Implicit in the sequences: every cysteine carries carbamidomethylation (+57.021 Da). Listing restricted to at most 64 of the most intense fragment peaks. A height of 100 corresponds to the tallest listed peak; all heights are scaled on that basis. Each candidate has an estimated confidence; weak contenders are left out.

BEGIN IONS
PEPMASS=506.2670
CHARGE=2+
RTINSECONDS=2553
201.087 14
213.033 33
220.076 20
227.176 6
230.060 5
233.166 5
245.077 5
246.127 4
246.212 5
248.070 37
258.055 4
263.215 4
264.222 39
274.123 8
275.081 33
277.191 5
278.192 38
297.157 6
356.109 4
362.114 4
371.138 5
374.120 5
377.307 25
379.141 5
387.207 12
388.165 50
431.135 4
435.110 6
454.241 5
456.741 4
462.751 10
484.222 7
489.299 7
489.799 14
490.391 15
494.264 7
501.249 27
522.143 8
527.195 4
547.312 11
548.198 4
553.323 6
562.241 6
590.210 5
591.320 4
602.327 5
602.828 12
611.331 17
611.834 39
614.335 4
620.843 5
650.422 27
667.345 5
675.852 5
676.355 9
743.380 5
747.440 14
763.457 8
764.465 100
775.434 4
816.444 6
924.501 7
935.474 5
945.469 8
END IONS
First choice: SCNCLLLK(+4.03) (very high)
Molecular formula: C41H70[2H]4N12O13S2
Monoisotopic mass: 1010.5191 Da
Intensity explained: 51%
Bonds covered: 6 of 7
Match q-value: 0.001
Protein: Alpha-enolase (ENO1, P06733)
Protein positions: 336-343
Organism: Homo sapiens
Observed mass: 1010.519 Da
Order taken from the database: L7-K8
Ions assigned: a(2) at 220.076, b(2)-H2O at 230.060, y(2)-H2O at 246.212, b(2) at 248.070, y(2) at 264.222, b(3) at 362.114, y(3) at 377.307, internal-CLL at 387.207, internal-NCL at 388.165, internal-CNC at 435.110, y(7)-NH3++ at 454.241, y(7)++ at 462.751, y(4) at 490.391, internal-NCLL at 501.249, b(4) at 522.143, internal-CNCL at 548.198, y(5) at 650.422, y(6)-NH3 at 747.440, y(6) at 764.465, y(7) at 924.501

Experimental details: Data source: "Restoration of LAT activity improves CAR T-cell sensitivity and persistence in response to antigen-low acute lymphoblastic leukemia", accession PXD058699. The sample analysed here came from Homo sapiens. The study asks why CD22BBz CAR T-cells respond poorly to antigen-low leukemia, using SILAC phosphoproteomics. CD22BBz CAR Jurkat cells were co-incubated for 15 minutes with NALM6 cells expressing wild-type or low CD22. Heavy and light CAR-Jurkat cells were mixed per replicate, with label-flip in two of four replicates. Recorded for this sample: strain: Jurkat (CD22BBz CAR clone) co-incubated with NALM6; material: cells; time: 15 min co-incubation; extract: phosphopeptides (TiO2 and Fe-NTA enrichment); fraction: high pH fraction 6. Proteolysis was carried out with trypsin. Acquired on Q Exactive HF-X with HCD.